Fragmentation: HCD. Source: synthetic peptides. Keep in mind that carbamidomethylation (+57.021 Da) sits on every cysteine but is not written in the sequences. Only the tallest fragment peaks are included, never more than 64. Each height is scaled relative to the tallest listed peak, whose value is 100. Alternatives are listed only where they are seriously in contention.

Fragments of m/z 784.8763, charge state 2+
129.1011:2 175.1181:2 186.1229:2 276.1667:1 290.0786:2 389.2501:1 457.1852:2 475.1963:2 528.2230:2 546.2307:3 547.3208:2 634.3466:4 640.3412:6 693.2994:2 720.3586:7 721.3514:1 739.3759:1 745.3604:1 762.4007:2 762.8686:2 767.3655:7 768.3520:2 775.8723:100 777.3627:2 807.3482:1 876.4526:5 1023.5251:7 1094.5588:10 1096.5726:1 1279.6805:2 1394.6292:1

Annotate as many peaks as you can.
175.1181 is y1 +R, 276.1667 is y2 +T, 389.2501 is y3 +L, 547.3208 is y5 +SA, 634.3466 is y6 +S, 762.4007 is y7 +Q, 876.4526 is y8 +N, 1023.5251 is y9 +F, 1094.5588 is y10 +A, 1279.6805 is y12 +GK, 640.3412 is y12²⁺, 720.3586 is y13²⁺ +C, 290.0786 is b2 +EC, 475.1963 is b4 +GK, 546.2307 is b5 +A, 693.2994 is b6 +F, 807.3482 is b7 +N, 1394.6292 is b13, 457.1852 is b4-H2O, 528.2230 is b5-H2O, 775.8723 is prec-H2O²⁺, 186.1229 is internal-GK

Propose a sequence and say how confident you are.
ECGKAFNQSSALTR
Reliability: 0.99
Alternatives: none found